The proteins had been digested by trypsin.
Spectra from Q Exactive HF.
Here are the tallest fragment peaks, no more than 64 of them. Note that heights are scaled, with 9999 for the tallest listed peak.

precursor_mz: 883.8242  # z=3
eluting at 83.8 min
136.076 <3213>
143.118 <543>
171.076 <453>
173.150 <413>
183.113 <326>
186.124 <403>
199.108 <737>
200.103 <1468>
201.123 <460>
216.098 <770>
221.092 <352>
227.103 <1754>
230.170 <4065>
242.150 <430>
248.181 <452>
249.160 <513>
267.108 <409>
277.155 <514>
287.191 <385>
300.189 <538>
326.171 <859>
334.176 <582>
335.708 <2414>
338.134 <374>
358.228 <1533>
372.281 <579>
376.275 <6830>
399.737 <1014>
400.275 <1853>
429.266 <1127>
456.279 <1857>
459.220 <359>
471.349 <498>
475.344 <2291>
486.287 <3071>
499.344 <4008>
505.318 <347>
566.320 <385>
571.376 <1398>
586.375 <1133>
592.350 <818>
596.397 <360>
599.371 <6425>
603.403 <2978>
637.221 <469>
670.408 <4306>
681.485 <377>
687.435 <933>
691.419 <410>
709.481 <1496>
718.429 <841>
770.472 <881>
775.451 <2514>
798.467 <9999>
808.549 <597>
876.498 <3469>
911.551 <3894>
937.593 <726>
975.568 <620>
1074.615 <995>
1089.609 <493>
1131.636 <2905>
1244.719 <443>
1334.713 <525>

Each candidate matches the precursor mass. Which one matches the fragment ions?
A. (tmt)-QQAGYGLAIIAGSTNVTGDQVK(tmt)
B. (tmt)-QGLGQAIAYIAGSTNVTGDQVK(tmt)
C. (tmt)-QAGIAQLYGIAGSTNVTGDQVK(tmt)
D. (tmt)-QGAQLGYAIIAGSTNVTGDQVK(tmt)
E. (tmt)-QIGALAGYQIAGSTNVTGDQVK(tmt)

C fits best.

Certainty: 0.99
Ion assignments:
376.275,y1
475.344,y2
603.403,y3
718.429,y4
775.451,y5
876.498,y6
975.568,y7
1089.609,y8
1334.713,y11
358.228,b1
429.266,b2
486.287,b3
599.371,b4
670.408,b5
798.467,b6
911.551,b7
1074.615,b8
1131.636,b9
1244.719,b10
586.375,y3-NH3
571.376,a4
770.472,a6
183.113,internal VT-H2O
200.103,internal AQ
201.123,internal VT
216.098,internal TN
221.092,internal YG
242.150,internal QL
249.160,internal LY-CO
277.155,internal LY
334.176,internal LYG
136.076,immonium Y
230.170,whole tag